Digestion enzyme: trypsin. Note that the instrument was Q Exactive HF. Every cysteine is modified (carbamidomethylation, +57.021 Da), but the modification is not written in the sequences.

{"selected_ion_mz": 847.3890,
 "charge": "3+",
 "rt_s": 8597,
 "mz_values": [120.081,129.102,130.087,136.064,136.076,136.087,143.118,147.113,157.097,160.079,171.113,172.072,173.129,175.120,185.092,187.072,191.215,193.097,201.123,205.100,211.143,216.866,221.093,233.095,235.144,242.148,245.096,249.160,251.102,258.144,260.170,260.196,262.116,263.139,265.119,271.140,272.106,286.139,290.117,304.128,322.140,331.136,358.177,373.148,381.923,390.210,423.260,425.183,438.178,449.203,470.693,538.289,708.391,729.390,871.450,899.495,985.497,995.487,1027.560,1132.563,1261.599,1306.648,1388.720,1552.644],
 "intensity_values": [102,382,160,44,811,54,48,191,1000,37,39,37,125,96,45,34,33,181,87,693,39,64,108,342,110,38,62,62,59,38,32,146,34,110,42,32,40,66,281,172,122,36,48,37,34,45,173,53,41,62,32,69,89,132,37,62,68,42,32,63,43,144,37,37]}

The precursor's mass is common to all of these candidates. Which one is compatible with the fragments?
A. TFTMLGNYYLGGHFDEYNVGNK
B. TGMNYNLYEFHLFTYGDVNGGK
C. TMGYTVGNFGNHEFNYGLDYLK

The answer is TMGYTVGNFGNHEFNYGLDYLK, option C.

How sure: confident, 99%
Assigned peaks: 147.113 y1 | 260.196 y2 | 423.260 y3 | 538.289 y4 | 708.391 y6 | 871.450 y7 | 985.497 y8 | 1132.563 y9 | 1261.599 y10 | 233.095 b2 | 290.117 b3 | 129.102 y1-H2O | 130.087 y1-NH3 | 272.106 b3-H2O | 205.100 a2 | 143.118 internal GL-CO | 157.097 internal VG | 171.113 internal GL | 172.072 internal GN | 173.129 internal TV-CO | 193.097 internal GY-CO | 201.123 internal TV | 221.093 internal GY | 258.144 internal TVG | 262.116 internal NF | 265.119 internal YT | 271.140 internal VGN | 286.139 internal GLD | 304.128 internal GYT-H2O | 322.140 internal GYT | 425.183 internal FNY | 449.203 internal YGLD | 120.081 imm F | 136.076 imm Y